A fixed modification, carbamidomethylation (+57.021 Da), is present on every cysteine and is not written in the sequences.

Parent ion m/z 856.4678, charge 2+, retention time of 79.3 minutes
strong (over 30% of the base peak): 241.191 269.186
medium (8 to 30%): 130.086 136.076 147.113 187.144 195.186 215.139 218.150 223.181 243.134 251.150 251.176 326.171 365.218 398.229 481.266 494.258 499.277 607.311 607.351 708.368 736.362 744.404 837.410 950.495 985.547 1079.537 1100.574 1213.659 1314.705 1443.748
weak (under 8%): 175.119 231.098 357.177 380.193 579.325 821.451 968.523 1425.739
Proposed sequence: (ac)-LLETIDQLHLEFAK - almost certain
Elemental formula: C79H126N18O24; Source protein: Alpha-actinin-2 (ACTN2, P35609); Position in protein: 510-523; Organism: Homo sapiens; Observed mass: 1710.921 Da; Residues whose order the peaks leave open: L1-L2, Q7-L8
Fragment matches: {"241.19": "a2", "269.19": "b2", "744.40": "y6", "398.23": "b3", "1100.57": "y9", "251.18": "b2-H2O", "1443.75": "y12", "147.11": "y1", "481.27": "b4-H2O", "251.15": "internal LH", "1314.71": "y11", "218.15": "y2", "607.35": "y5", "494.26": "y4", "365.22": "y3", "243.13": "internal LE", "1213.66": "y10", "499.28": "b4", "187.14": "internal TI-CO", "985.55": "y8", "130.09": "y1-NH3", "215.14": "internal TI", "380.19": "internal HLE", "231.10": "internal ET", "968.52": "b8", "1425.74": "y12-H2O", "357.18": "internal IDQ"}

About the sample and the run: Origin (species): Homo sapiens. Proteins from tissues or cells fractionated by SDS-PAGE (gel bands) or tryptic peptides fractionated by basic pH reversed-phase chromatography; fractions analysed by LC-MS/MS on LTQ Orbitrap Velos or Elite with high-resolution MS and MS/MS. Digestion protease: trypsin. Fragmentation mode: HCD.